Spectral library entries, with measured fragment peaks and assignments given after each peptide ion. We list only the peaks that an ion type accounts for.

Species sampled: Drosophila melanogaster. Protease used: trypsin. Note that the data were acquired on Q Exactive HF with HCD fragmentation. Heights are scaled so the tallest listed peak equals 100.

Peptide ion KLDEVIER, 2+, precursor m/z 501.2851
72.081 : 5 imm. V; 84.045 : 4 imm. E-H2O; 84.082 : 100 imm. K-NH3; 86.097 : 42 imm. L/I; 101.108 : 10 a1;
175.119 : 22 y1; 224.176 : 5 b2-H2O; 242.185 : 8 b2; 304.162 : 16 y2; 405.226 : 24 b7-H2O++;
417.247 : 6 y3; 492.773 : 12 precursor-NH3++; 516.316 : 10 y4; 645.362 : 20 y5; 760.385 : 60 y6;
873.471 : 44 y7
Estimated probability: 0.99

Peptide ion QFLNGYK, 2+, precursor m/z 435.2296
84.045 : 11 imm. Q-NH3; 84.082 : 21 imm. K-NH3; 86.097 : 100 imm. L/I; 101.072 : 8 a1; 120.081 : 24 imm. F;
129.103 : 31 y1-H2O; 130.087 : 20 y1-NH3; 136.076 : 33 imm. Y; 147.113 : 33 y1; 228.135 : 3 internal LN;
248.140 : 7 a2; 258.124 : 10 b2-H2O; 259.107 : 3 b2-NH3; 261.158 : 5 internal FL; 285.157 : 4 internal LNG;
310.176 : 8 y2; 335.133 : 4 internal NGY; 367.197 : 16 y3; 426.225 : 23 precursor-H2O++; 464.213 : 16 y4-NH3;
481.242 : 25 y4; 485.251 : 3 b4-H2O; 542.273 : 13 b5-H2O; 577.300 : 6 y5-NH3; 594.325 : 21 y5
Estimated probability: 0.98

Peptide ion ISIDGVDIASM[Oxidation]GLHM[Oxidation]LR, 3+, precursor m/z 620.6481
173.129 : 89 a2; 175.119 : 42 y1; 201.124 : 84 b2; 272.124 : 31 internal DGV; 286.140 : 23 internal IDG;
387.151 : 51 internal DGVD; 524.258 : 24 y9++; 572.295 : 51 y4; 580.796 : 19 y10++; 606.311 : 30 y11-CH4SO++;
638.309 : 28 y11++; 716.357 : 23 y13++; 741.871 : 39 y14-CH4SO++; 742.395 : 50 y6; 773.866 : 33 y14++;
912.467 : 58 y8-CH4SO; 976.471 : 57 y8; 983.512 : 93 y9-CH4SO; 1047.511 : 100 y9; 1096.590 : 20 y10-CH4SO;
1160.581 : 19 y10; 1211.608 : 28 y11-CH4SO; 1275.608 : 39 y11
Estimated probability: 0.99

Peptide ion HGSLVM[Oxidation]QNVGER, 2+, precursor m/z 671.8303
110.072 : 100 imm. H; 175.119 : 13 y1; 195.088 : 74 b2; 201.123 : 11 internal SL; 282.121 : 25 b3;
361.186 : 16 y3; 395.202 : 14 b4; 494.274 : 21 b5; 574.295 : 14 y5; 639.830 : 100 precursor-CH4SO++;
662.828 : 29 precursor-H2O++; 702.354 : 24 y6; 769.360 : 12 b7; 785.387 : 37 y7-CH4SO; 849.387 : 22 y7;
884.456 : 27 y8-CH4SO; 948.450 : 23 y8; 997.541 : 24 y9-CH4SO; 1084.568 : 53 y10-CH4SO; 1141.600 : 67 y11-CH4SO;
1148.569 : 37 y10; 1205.594 : 44 y11
Estimated probability: 0.99